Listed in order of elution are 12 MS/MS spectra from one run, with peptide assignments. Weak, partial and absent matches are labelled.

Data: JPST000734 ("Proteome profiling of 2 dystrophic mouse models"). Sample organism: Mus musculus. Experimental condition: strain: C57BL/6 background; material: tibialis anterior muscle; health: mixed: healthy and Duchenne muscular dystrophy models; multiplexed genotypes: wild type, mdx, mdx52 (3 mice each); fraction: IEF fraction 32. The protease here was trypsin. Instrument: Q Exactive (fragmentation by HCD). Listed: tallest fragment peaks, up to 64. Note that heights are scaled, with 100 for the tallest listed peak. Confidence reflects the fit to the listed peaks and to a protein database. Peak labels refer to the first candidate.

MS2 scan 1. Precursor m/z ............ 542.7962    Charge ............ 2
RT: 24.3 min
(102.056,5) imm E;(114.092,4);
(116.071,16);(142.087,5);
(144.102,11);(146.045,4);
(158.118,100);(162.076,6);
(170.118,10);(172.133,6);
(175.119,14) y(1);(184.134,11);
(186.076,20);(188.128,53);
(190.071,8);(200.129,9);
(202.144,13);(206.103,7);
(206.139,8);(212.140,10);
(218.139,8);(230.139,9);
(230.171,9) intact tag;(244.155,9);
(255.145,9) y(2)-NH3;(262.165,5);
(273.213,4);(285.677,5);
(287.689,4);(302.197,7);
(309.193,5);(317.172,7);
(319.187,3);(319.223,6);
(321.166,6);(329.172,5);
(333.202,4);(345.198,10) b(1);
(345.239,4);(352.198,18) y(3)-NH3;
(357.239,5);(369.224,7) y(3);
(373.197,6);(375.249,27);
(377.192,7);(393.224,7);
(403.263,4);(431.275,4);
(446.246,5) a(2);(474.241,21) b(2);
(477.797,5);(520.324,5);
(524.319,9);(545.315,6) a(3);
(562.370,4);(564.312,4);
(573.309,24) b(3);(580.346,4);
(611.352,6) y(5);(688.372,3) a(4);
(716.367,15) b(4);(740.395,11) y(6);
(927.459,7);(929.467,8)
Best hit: [+229.1629]-DEVE[+14.0157]PPR
How sure: probable, 90%

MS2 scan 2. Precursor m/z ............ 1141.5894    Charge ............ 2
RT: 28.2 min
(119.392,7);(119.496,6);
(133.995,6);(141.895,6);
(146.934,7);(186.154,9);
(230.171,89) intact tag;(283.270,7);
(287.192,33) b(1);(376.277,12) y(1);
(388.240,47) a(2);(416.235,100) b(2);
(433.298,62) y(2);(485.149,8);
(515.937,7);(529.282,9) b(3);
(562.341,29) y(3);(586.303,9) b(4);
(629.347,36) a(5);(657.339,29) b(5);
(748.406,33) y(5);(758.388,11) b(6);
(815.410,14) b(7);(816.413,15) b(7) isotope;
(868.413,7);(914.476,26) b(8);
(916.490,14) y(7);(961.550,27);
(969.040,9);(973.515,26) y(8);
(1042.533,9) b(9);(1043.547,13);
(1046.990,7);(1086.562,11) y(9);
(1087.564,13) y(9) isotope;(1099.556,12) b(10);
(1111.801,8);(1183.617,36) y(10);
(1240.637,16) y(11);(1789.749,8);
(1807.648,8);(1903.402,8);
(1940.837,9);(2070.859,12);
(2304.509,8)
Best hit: [+229.1629]-GEP[+15.9949]GATGVQGPP[+15.9949]GPAGEEGK[+229.1629]
How sure: likely, 75%

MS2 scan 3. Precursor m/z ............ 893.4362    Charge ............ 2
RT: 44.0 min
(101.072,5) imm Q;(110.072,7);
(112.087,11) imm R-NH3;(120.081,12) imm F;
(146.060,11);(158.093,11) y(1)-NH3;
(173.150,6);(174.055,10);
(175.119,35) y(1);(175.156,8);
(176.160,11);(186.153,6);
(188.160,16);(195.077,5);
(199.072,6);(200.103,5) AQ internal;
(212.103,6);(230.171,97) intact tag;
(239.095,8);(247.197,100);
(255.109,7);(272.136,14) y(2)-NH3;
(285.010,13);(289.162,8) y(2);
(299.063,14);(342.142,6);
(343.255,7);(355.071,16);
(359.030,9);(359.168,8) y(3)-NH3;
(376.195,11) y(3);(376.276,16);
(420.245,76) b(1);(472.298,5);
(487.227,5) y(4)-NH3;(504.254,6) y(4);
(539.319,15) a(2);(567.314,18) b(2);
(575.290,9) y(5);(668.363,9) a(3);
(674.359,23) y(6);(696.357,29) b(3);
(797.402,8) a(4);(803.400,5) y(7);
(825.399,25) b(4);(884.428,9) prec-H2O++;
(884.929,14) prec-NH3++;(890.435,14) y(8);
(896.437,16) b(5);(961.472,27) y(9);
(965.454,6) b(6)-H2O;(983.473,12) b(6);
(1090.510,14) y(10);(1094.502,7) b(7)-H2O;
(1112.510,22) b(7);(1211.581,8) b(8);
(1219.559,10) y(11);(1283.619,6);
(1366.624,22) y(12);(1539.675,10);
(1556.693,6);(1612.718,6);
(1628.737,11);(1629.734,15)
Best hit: [+229.1629]-W[+3.9949]FEEASEVAQSNR
How sure: probable, 90%

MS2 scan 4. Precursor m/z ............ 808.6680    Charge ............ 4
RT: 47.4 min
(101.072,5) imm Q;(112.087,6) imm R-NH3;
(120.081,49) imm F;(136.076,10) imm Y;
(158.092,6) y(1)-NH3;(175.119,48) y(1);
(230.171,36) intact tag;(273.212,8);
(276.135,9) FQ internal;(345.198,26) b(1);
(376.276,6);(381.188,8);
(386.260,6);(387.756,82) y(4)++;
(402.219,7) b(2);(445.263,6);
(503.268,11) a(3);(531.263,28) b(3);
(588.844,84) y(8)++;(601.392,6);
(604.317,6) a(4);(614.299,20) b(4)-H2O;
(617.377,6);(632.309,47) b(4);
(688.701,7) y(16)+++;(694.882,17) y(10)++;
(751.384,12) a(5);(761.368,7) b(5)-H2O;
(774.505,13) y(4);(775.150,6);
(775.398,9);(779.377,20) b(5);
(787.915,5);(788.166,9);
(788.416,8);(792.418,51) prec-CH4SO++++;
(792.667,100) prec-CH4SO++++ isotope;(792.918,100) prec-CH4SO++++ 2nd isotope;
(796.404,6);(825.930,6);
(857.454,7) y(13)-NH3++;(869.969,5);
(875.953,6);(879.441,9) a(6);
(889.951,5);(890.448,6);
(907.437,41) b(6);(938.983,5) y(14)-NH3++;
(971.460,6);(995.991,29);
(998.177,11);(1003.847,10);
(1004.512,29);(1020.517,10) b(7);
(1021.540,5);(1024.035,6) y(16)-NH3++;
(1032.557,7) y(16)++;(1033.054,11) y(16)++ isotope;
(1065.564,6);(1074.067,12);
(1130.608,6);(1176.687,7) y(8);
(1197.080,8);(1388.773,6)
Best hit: [+229.1629]-DGETFQLM[+15.9949]GLYGREPDLSSDIK[+229.1629]ER at M+1
How sure: confident, 99%

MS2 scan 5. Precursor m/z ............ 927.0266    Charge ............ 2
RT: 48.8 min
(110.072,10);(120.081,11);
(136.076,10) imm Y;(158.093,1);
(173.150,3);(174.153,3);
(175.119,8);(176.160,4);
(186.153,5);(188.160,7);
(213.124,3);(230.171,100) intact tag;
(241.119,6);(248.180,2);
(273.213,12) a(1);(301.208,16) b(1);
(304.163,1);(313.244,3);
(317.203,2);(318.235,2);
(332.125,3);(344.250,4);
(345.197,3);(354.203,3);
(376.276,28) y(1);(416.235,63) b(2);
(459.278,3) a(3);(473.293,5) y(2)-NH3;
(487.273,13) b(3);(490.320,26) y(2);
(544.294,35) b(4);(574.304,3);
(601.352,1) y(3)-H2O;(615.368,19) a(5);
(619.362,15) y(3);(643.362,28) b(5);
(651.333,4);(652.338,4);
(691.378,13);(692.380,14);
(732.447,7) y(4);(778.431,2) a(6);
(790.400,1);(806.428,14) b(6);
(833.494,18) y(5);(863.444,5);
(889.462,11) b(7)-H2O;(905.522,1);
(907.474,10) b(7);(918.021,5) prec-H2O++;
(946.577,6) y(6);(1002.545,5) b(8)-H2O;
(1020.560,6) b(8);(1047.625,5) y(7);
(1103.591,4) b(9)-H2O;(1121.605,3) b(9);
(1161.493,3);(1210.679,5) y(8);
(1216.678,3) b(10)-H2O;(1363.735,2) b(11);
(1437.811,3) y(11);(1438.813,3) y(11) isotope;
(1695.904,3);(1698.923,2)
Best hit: [+229.1629]-ADAGVYTITLENK[+229.1629]
How sure: confident, 99%

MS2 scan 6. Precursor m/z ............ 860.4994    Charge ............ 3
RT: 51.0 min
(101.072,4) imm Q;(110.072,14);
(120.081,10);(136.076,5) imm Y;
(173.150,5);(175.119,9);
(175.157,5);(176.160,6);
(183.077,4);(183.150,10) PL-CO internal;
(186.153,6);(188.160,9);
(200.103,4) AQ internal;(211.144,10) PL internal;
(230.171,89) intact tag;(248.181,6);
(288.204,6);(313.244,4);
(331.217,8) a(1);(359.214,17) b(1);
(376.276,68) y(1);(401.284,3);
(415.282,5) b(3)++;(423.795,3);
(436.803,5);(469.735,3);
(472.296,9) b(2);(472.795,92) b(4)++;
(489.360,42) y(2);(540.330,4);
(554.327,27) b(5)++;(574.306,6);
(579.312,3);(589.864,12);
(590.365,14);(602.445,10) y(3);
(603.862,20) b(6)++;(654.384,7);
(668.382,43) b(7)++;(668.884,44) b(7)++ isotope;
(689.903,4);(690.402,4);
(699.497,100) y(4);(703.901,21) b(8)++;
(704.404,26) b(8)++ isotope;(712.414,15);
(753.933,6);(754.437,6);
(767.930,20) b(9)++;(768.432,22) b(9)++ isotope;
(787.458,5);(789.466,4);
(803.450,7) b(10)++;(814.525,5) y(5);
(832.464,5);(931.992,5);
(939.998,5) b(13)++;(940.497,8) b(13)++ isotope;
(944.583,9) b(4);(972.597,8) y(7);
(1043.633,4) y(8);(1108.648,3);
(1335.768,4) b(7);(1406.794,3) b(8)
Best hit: [+229.1629]-EIK[+229.1629]DYVEAQAGTDPLLK[+229.1629] at M+2
How sure: confident, 99%

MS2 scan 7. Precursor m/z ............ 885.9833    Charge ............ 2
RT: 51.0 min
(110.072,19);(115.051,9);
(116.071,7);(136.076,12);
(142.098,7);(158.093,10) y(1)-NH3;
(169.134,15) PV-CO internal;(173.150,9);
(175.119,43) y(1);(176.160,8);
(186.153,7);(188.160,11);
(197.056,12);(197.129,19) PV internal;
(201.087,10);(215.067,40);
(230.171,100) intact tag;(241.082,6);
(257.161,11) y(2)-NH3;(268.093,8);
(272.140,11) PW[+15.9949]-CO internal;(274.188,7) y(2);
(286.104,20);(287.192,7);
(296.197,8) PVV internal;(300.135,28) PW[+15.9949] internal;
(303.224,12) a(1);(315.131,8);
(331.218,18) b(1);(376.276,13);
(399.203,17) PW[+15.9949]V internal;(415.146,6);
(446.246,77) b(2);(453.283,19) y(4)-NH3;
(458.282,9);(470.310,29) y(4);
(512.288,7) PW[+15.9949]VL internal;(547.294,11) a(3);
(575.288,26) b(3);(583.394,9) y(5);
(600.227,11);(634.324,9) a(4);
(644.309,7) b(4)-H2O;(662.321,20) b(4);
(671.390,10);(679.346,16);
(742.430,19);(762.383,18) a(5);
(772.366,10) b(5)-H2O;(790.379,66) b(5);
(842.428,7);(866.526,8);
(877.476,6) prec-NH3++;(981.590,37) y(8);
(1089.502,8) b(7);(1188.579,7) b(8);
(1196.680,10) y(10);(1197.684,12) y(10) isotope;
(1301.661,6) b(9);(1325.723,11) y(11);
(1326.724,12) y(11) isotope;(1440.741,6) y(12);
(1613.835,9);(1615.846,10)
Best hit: [+229.1629]-TDESQPW[+15.9949]VLPVVR
How sure: possible, 55%
Also possible: [+229.1629]-TDESQP[+15.9949]WVLPVVR [unlikely, 20%]
The site of the modification is ambiguous.

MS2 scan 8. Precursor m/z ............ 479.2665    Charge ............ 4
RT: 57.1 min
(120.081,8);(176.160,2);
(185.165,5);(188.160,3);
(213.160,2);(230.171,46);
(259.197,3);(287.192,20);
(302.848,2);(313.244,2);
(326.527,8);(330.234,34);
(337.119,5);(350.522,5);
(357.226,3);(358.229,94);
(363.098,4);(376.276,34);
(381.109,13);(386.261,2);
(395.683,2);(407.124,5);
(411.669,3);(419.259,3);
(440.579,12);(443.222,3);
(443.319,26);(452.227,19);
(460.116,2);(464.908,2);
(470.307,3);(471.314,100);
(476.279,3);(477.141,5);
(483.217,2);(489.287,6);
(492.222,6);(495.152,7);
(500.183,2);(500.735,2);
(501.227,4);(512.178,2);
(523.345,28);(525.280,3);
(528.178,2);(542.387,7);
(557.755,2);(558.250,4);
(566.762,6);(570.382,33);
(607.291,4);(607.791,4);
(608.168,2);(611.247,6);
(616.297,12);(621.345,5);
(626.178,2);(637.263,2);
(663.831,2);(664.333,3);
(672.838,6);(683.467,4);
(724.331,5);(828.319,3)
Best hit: unassigned

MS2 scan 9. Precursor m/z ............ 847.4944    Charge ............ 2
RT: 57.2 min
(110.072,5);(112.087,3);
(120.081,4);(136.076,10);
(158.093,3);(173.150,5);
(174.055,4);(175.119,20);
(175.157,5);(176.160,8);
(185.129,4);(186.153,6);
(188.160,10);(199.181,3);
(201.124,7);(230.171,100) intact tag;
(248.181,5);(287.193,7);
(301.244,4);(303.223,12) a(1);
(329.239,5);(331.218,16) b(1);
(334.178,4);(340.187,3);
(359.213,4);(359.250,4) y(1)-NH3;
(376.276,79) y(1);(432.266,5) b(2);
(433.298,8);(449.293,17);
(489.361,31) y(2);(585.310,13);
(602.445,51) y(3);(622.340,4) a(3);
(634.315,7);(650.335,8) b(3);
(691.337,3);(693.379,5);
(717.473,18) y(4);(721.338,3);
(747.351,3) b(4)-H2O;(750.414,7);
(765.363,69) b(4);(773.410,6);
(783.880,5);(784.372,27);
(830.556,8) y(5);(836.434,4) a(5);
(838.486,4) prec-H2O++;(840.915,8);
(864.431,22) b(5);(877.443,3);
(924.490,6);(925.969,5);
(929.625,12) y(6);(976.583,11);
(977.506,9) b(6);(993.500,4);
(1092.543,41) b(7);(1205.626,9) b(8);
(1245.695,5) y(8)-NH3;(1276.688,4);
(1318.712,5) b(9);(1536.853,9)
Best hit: [+229.1629]-TTW[+31.9898]DVIDIIK[+229.1629]
How sure: probable, 90%

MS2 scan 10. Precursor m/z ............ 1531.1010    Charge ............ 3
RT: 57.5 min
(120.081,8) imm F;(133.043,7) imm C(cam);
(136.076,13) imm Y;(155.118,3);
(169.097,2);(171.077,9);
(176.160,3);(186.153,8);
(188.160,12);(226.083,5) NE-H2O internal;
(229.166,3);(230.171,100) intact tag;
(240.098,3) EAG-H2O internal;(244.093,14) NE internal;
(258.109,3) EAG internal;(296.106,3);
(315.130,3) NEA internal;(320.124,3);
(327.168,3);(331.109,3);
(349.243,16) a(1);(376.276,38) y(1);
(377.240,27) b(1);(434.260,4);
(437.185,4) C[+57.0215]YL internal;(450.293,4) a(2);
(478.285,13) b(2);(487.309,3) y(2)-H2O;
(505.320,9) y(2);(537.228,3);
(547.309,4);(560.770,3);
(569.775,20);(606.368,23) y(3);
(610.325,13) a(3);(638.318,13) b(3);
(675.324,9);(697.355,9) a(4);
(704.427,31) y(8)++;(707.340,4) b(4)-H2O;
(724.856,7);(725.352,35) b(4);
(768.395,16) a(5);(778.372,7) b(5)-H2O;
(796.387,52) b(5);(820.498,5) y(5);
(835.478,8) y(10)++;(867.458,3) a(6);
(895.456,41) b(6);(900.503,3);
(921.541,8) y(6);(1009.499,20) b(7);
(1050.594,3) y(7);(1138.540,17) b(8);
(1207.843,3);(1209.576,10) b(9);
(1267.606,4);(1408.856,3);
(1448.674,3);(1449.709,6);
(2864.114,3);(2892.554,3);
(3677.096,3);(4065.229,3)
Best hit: [+229.1629]-FTC[+57.0215]SAVNEAGTVSTSC[+57.0215]YLAVQVSEEFDK[+229.1629]ETTLTEK[+229.1629] at M+2
How sure: possible, 60%
Also possible: [+229.1629]-FTC[+57.0215]SAVNEAGTVSTSC[+57.0215]YLAVQ[+0.9840]VSEEFDK[+229.1629]ETTLTEK[+229.1629] at M+1 [possible, 40%]
Deamidation and a 13C precursor both add about 1 Da.

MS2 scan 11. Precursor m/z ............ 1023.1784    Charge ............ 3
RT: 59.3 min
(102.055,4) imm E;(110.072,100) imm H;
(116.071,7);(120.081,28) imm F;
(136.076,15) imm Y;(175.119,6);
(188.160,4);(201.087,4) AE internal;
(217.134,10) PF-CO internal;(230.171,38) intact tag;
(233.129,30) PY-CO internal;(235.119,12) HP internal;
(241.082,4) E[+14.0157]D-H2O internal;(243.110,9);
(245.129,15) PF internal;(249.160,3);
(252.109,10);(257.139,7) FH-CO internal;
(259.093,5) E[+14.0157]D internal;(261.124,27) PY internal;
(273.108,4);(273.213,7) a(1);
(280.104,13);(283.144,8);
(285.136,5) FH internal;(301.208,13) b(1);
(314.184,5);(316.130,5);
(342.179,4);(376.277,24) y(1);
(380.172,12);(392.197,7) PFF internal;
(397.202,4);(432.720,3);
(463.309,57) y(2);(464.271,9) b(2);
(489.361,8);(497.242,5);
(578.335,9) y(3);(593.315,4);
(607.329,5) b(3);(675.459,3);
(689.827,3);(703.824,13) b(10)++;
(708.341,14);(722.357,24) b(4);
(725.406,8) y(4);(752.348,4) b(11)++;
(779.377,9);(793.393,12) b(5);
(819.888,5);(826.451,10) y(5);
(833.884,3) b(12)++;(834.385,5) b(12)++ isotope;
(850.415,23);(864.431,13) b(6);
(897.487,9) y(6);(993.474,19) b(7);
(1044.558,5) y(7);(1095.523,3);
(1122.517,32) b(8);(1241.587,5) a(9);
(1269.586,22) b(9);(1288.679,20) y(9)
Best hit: [+229.1629]-AYE[+14.0157]DAAEEFHPYIPFFATFDSK[+229.1629]
How sure: likely, 75%
Also possible: [+229.1629]-AYED[+14.0157]AAEEFHPYIPFFATFDSK[+229.1629] [unlikely, 10%]
The site of the modification is ambiguous.

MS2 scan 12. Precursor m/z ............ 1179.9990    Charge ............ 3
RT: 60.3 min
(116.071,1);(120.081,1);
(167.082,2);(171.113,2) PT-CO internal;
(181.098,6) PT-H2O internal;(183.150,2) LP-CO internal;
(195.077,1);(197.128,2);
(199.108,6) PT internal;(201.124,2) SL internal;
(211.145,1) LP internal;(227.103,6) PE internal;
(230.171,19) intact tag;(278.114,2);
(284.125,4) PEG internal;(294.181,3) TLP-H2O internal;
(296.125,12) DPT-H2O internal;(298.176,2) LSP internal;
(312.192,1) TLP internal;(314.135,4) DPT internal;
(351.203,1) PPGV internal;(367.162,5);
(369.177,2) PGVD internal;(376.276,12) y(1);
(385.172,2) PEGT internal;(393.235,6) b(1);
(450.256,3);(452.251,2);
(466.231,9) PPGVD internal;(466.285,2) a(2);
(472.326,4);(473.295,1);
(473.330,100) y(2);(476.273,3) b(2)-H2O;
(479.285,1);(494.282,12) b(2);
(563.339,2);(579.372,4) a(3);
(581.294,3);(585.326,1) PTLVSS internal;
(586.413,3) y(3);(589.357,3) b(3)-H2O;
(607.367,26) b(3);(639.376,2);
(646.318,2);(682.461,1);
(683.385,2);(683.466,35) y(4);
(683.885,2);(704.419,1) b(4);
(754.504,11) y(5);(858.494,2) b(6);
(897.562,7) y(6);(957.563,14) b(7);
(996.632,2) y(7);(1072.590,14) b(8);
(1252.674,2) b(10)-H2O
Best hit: [+229.1629]-YTLPPGVDPTLVSSSLSPEGTLTVE[+14.0157]APLPK[+229.1629]
How sure: possible, 40%